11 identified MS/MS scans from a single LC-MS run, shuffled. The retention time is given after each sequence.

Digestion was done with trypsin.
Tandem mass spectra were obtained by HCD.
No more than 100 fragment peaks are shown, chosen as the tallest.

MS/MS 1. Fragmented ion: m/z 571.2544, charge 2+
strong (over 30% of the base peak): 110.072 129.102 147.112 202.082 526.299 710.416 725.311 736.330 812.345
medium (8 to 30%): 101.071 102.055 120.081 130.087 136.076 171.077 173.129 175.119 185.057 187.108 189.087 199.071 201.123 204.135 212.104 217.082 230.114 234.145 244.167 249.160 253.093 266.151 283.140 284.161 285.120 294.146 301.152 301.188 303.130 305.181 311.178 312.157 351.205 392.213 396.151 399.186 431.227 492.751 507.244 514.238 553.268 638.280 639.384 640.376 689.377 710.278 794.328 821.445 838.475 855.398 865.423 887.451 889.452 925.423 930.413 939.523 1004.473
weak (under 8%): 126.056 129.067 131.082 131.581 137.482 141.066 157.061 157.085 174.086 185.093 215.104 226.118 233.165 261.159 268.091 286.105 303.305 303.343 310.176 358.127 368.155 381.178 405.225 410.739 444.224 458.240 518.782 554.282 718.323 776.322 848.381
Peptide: ESISSMDSASK
Confidence in the match: firm
Lower-ranked matches: none
Ions assigned: y8 = 812.35 | y1-H2O = 129.10 | y7 = 725.31 | y1 = 147.11 | b2-H2O = 199.07 | y6 = 638.28 | y4 = 392.21 | b2 = 217.08 | y9 = 925.42 | y1-NH3 = 130.09 | y5 = 507.24 | a1 = 102.06 | y2 = 234.15 | b3-H2O = 312.16 | a2 = 189.09 | y8-H2O = 794.33 | y3 = 305.18 | b4-H2O = 399.19
Likely co-fragmented peptide: SNTQALPQGPK (2+), giving b2 = 202.08 | y2 = 244.17 | y3 = 301.19 | b3 = 303.13 | y5 = 526.30 | y6 = 639.38 | y7 = 710.42 | y8 = 838.48 | y9 = 939.52
Recorded at 40.7 min

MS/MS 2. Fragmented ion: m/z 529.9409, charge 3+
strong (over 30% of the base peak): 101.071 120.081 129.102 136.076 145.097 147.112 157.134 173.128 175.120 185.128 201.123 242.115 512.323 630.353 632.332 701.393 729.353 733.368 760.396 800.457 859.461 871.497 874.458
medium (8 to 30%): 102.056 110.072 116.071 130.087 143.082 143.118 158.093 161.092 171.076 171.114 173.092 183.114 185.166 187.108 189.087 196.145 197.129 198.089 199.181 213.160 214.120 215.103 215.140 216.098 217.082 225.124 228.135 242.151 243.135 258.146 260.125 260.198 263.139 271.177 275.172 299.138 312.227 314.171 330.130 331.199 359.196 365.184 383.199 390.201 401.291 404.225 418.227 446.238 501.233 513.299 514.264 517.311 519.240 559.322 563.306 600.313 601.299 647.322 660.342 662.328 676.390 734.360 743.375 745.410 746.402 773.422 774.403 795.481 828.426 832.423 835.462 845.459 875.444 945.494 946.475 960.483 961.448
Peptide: RDLESQVQDLQTR
Confidence in the match: firm
Lower-ranked matches: none
Ions assigned: y5 = 632.33 | b6 = 729.35 | y1 = 175.12 | y6 = 760.40 | y7 = 859.46 | imm. Q = 101.07 | b4 = 514.26 | y4 = 517.31 | y6-NH3 = 743.38 | b5 = 601.30 | imm. E = 102.06 | y1-NH3 = 158.09 | b7 = 828.43 | y3 = 404.23 | b6++ = 365.18
Likely co-fragmented peptide: LAELIEQDK (2+), giving y1 = 147.11 | b2 = 185.13 | b3 = 314.17 | y3 = 390.20 | y4 = 519.24 | y6 = 745.41 | y7 = 874.46 | y8 = 945.49
Recorded at 61.4 min

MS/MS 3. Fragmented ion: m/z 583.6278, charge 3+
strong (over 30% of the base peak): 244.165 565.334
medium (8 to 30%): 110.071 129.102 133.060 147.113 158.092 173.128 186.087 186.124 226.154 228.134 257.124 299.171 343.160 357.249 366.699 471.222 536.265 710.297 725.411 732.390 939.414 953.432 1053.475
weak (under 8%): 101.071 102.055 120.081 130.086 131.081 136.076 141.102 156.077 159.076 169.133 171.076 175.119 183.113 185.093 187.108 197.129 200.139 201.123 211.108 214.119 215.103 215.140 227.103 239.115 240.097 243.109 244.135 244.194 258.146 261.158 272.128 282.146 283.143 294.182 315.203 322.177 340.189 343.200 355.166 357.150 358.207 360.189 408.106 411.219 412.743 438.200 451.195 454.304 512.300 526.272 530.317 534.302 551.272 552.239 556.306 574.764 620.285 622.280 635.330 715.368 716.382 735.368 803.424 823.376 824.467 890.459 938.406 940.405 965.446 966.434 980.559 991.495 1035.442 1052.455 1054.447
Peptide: NALPSSTSTSAPVSSTNK
Confidence in the match: firm
Lower-ranked matches: none
Ions assigned: y7 = 732.39 | b3 = 299.17 | y1-H2O = 129.10 | b2 = 186.09 | y5 = 536.27 | y1 = 147.11 | a2 = 158.09 | y7++ = 366.70 | y7-NH3 = 715.37 | y1-NH3 = 130.09 | y9 = 890.46 | y6 = 635.33 | y2++ = 131.08 | y10 = 991.50 | y8 = 803.42 | y2 = 261.16 | b3-NH3 = 282.15
Recorded at 51.0 min

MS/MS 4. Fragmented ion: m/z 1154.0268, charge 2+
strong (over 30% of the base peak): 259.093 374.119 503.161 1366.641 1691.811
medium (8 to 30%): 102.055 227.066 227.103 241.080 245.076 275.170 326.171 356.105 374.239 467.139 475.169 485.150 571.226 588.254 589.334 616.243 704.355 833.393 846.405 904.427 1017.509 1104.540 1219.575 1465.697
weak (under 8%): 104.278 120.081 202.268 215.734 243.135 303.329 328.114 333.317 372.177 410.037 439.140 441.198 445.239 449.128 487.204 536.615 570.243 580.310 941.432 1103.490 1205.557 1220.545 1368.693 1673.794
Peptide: EDEEIPEVFDSLAEDNTVQK
Confidence in the match: firm
Lower-ranked matches: none
Ions assigned: y15 = 1691.81 | b4 = 503.16 | int EE = 259.09 | b3 = 374.12 | y12 = 1366.64 | b3-H2O = 356.11 | b4-H2O = 485.15 | int EE-H2O = 241.08 | y8 = 904.43 | y10 = 1104.54 | int PEV = 326.17 | int PE = 227.10 | b5 = 616.24 | y11 = 1219.58 | y15++ = 846.41 | y13 = 1465.70 | y6 = 704.36 | y7 = 833.39 | b2 = 245.08 | b2-H2O = 227.07 | y5 = 589.33 | a1 = 102.06 | y9 = 1017.51 | y2 = 275.17 | y3 = 374.24 | y15-H2O = 1673.79 | int EI = 243.14 | int EEI = 372.18 | int DEEI = 487.20 | imm. F = 120.08
Recorded at 117.7 min

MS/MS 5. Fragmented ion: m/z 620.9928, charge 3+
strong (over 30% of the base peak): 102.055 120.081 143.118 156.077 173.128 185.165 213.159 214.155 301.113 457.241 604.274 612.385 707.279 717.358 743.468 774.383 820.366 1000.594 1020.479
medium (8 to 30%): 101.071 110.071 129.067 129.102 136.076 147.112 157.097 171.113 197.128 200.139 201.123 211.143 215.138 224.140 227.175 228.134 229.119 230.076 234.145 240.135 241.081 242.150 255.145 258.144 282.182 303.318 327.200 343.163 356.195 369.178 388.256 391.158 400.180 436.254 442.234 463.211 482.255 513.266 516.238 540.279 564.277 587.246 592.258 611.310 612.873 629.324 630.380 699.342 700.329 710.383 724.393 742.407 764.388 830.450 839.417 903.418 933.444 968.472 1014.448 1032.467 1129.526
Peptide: ISNTAAALVSLLDENDSK
Confidence in the match: firm
Lower-ranked matches: none
Ions assigned: y7 = 820.37 | y6 = 707.28 | imm. E = 102.06 | y9 = 1020.48 | a2 = 173.13 | y1 = 147.11 | b7-H2O = 611.31 | y1-H2O = 129.10 | y8 = 933.44 | b7 = 629.32 | b2 = 201.12 | b6-H2O = 540.28 | int AAAL = 327.20 | y2 = 234.15 | b8 = 742.41 | y5 = 592.26 | b8-H2O = 724.39 | y4 = 463.21
Recorded at 117.7 min

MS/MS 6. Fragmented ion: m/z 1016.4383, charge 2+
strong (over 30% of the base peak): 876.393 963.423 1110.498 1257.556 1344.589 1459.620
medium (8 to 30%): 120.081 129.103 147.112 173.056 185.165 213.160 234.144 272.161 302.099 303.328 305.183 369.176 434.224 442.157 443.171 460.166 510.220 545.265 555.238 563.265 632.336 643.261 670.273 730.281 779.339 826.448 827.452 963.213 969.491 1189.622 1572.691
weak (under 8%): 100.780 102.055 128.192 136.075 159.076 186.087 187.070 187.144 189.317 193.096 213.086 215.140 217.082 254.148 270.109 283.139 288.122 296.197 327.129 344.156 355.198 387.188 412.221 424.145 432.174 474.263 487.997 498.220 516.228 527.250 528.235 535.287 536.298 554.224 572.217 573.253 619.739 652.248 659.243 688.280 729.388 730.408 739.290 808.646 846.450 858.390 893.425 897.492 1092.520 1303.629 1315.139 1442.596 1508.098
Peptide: GDEGTLDSFFSPSEEEASK
Confidence in the match: firm
Lower-ranked matches: none
Ions assigned: y8 = 876.39 | y9 = 963.42 | y10 = 1110.50 | y12 = 1344.59 | y13 = 1459.62 | y11 = 1257.56 | b6-H2O = 555.24 | y14 = 1572.69 | b5-H2O = 442.16 | int GTL = 272.16 | y5 = 563.27 | y4 = 434.22 | y3 = 305.18 | b2 = 173.06 | y5-H2O = 545.27 | y1-H2O = 129.10 | y2 = 234.14 | imm. F = 120.08 | y7 = 779.34 | b7-H2O = 670.27 | y1 = 147.11 | b5 = 460.17 | b3 = 302.10 | b6 = 573.25 | y8-H2O = 858.39 | y13-NH3 = 1442.60 | int GT = 159.08 | int TL = 215.14 | b7 = 688.28 | int PSEEE = 572.22 | int TL-CO = 187.14 | int GTL-H2O = 254.15 | int GTLD = 387.19 | a5 = 432.17 | int SE = 217.08 | int EG = 187.07 | imm. E = 102.06
Recorded at 101.2 min

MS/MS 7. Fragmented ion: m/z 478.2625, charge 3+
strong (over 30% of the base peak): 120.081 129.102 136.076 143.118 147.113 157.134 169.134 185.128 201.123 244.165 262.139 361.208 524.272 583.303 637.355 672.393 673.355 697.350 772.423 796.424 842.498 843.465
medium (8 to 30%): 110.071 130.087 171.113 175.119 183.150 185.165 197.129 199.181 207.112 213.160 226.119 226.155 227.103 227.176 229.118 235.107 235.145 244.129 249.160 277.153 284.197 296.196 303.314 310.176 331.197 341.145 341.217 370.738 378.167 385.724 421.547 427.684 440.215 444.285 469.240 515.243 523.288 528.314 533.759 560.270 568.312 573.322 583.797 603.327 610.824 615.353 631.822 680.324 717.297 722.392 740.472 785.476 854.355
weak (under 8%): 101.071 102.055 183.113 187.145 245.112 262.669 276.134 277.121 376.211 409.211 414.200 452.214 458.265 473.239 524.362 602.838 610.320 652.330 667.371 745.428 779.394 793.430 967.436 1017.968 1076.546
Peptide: DLKPENVLYVDK
Confidence in the match: firm
Lower-ranked matches: none
Ions assigned: y4 = 524.27 | imm. Y = 136.08 | y2 = 262.14 | y1-H2O = 129.10 | a2 = 201.12 | b6 = 697.35 | y5 = 637.36 | y1 = 147.11 | y3 = 361.21 | b7 = 796.42 | b5 = 583.30 | int PEN = 341.15 | y1-NH3 = 130.09 | b6-NH3 = 680.32 | y5-H2O++ = 310.18 | y2-H2O = 244.13 | b2 = 229.12 | int YVD = 378.17 | int PENV = 440.22 | int KPEN = 469.24 | b7-NH3 = 779.39 | imm. E = 102.06 | y2-NH3 = 245.11 | y10++ = 602.84
Recorded at 77.7 min

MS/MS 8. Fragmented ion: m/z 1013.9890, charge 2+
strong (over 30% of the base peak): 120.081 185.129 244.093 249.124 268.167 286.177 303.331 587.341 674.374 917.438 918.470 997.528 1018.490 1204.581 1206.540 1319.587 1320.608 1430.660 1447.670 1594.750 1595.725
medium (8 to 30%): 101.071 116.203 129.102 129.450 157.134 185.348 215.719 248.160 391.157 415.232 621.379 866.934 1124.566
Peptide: ALTFFQDWTNESPELTK
Confidence in the match: firm
Lower-ranked matches: none
Ions assigned: y5 = 587.34 | b3 = 286.18 | y10 = 1204.58 | y11 = 1319.59 | b3-H2O = 268.17 | imm. F = 120.08 | y9 = 1018.49 | b2 = 185.13 | y13 = 1594.75 | y6 = 674.37 | y12 = 1447.67 | b10-H2O = 1206.54 | int TF = 249.12 | y12-NH3 = 1430.66 | int QD = 244.09 | y2 = 248.16 | a2 = 157.13 | imm. Q = 101.07 | y1-H2O = 129.10 | b4-H2O = 415.23
Recorded at 120.9 min

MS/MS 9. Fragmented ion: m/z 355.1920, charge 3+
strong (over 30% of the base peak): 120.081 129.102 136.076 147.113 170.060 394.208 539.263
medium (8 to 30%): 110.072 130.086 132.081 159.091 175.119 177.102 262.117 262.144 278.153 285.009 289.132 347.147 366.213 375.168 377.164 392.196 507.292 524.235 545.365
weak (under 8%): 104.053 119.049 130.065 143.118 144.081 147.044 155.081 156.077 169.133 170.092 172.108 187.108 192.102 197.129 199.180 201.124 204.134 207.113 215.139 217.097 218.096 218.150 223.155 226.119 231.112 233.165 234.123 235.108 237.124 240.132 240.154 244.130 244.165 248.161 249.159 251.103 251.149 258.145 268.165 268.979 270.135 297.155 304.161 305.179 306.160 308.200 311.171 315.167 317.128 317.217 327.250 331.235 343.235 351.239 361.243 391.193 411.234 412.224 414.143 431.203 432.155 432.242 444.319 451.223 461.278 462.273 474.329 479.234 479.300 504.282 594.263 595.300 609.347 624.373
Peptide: EKPGIFNMK
Confidence in the match: firm
Lower-ranked matches: none
Ions assigned: imm. F = 120.08 | y1-H2O = 129.10 | y1 = 147.11 | b4-H2O = 394.21 | y4 = 539.26 | y1-NH3 = 130.09 | y3 = 392.20 | y2 = 278.15 | b5-H2O = 507.29 | y3-NH3 = 375.17 | imm. M = 104.05 | int PGI = 268.17 | b2-H2O = 240.13 | b2 = 258.15 | y4++ = 270.14
Recorded at 53.8 min

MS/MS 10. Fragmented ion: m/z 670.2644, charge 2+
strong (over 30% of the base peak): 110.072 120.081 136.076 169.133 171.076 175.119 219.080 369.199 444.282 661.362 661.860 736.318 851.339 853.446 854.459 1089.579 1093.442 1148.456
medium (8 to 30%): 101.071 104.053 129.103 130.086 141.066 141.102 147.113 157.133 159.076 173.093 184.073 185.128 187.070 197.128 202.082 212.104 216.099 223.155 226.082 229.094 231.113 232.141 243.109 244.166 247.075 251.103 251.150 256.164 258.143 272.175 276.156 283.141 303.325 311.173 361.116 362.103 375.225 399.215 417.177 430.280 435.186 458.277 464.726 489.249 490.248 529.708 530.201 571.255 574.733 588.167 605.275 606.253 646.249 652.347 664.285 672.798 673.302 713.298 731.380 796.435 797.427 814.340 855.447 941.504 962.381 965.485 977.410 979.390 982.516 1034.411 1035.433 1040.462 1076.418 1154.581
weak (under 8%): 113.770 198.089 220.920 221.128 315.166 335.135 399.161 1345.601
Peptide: DMNQDMDDVEK
Confidence in the match: firm
Lower-ranked matches: none
Ions assigned: a2 = 219.08 | y7 = 851.34 | y6 = 736.32 | y9 = 1093.44 | y1-H2O = 129.10 | b2 = 247.08 | y1 = 147.11 | y4 = 490.25 | y5 = 605.28 | y2 = 276.16 | imm. M = 104.05 | imm. Q = 101.07 | y3 = 375.23 | y8-NH3 = 962.38 | y2-H2O = 258.14 | y8 = 979.39 | y1-NH3 = 130.09 | y9-NH3 = 1076.42 | b3 = 361.12 | int DMD = 362.10 | y7-H2O++ = 417.18
Likely co-fragmented peptide: ADFTNNPVNGYNESDHGR (3+), giving y1 = 175.12 | b2 = 187.07 | y2 = 232.14 | y3 = 369.20 | b4 = 435.19 | y5 = 571.26 | y7 = 814.34 | y8 = 977.41
Recorded at 57.8 min

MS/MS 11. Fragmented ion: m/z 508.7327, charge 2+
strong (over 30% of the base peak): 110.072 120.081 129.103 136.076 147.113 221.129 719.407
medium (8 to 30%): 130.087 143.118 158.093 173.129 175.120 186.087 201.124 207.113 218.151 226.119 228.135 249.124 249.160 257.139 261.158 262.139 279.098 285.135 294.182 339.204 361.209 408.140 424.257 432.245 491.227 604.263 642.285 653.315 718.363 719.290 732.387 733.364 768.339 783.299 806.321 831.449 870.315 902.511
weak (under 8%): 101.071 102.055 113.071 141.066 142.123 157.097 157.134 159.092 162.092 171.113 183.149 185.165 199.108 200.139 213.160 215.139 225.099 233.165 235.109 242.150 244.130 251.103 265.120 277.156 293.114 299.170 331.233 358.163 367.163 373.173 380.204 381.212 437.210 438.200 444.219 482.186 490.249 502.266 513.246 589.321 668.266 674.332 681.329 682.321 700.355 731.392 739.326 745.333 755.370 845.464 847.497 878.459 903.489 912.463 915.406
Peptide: TFDYEVDK
Confidence in the match: firm
Lower-ranked matches: none
Ions assigned: y1-H2O = 129.10 | imm. F = 120.08 | a2 = 221.13 | imm. Y = 136.08 | y1 = 147.11 | y6 = 768.34 | y1-NH3 = 130.09 | y2 = 262.14 | y5 = 653.32 | b2 = 249.12 | y3 = 361.21 | int DYE = 408.14 | y2-H2O = 244.13 | y4 = 490.25 | imm. E = 102.06 | y7 = 915.41
Recorded at 59.4 min